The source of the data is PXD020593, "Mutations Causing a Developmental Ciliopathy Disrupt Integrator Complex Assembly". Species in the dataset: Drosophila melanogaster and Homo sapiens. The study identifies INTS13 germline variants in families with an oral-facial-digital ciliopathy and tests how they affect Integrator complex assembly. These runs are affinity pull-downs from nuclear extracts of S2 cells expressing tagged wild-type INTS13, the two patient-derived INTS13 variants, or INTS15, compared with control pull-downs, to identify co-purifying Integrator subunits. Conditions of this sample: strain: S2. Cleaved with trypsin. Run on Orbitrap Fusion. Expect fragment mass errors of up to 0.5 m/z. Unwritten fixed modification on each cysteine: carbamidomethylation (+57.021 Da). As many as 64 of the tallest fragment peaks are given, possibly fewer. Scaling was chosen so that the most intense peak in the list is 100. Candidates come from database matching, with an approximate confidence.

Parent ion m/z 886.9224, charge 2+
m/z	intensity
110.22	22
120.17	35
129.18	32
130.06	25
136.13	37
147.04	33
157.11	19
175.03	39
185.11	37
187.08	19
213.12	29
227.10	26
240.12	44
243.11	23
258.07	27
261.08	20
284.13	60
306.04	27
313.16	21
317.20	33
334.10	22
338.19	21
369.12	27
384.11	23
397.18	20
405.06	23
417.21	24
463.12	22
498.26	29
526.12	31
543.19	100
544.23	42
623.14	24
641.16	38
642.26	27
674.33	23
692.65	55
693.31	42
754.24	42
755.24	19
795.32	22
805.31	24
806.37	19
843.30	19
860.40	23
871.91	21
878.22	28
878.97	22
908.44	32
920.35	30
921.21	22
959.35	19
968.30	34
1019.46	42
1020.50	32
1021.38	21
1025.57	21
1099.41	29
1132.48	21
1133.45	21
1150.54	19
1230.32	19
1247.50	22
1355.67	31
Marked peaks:
147.04 → y1
240.12 → b3-H2O
243.11 → y2-NH3
258.07 → b3
317.20 → y3
498.26 → a5
526.12 → b5
543.19 → y5
544.23 → y5 iso1
623.14 → b6-H2O
641.16 → b6
674.33 → y6
692.65 → y12²⁺
754.24 → b7
755.24 → b7 iso1
805.31 → y7
920.35 → y8
921.21 → y8 iso1
968.30 → b9
1019.46 → y9
1020.50 → y9 iso1
1099.41 → b10
1132.48 → y10
1230.32 → b11
1247.50 → y11
Sequence: ASVMHDIVDMMPEGIK
Confidence: 99%
Elemental formula: C75H125N19O24S3 | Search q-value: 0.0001 | Species: Drosophila melanogaster | Observed mass: 1771.830 Da | Residues whose order the peaks leave open: A1-V3, P12-E13, G14-I15